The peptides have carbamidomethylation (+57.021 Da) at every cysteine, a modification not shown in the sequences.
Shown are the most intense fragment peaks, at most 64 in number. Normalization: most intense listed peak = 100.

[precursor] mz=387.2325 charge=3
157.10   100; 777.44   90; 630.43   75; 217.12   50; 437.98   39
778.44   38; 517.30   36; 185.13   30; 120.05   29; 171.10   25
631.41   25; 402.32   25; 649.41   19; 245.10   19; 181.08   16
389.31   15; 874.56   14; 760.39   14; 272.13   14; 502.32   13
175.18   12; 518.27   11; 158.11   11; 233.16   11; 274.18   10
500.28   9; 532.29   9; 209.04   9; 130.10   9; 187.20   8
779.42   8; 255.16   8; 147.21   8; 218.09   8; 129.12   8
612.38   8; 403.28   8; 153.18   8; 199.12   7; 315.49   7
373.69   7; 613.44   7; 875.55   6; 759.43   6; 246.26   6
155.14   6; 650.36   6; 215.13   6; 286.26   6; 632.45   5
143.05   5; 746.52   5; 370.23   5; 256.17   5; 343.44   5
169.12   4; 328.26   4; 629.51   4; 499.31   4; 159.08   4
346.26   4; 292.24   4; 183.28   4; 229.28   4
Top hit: ALTPFIDRVK 99%
Modifications: none
Chemical formula: C54H90N14O14
Mass error: -0.4 ppm
Share of listed intensity explained: 61%
Protein: Chaperone protein HtpG (htpG, P0A6Z5)
Neutral mass: 1158.676 Da
Stretches of unproven order: A1-L2, R8-V9
Labelled peaks: 120.05 is imm(F), 129.12 is y1-H2O, 130.10 is y1-NH3, 147.21 is y1, 157.10 is a2, 185.13 is b2, 286.26 is b3, 389.31 is y6++, 402.32 is y3, 403.28 is y3 M+1, 437.98 is y7++, 499.31 is y4-H2O, 500.28 is y4-NH3, 517.30 is y4, 518.27 is y4 M+1, 612.38 is y5-H2O, 630.43 is y5, 631.41 is y5 M+1, 759.43 is y6-H2O, 777.44 is y6, 778.44 is y6 M+1, 874.56 is y7, 875.55 is y7 M+1

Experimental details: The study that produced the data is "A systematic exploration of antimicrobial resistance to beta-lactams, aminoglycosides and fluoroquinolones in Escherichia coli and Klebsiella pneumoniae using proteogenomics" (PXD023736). Species: Escherichia coli. Conditions of this sample: material: cell pellet; medium: Mueller-Hinton II broth; time: overnight culture. enzyme=trypsin. Which instrument and fragmentation? Orbitrap Fusion Lumos and HCD. Fragment m/z values are accurate only to about 0.5.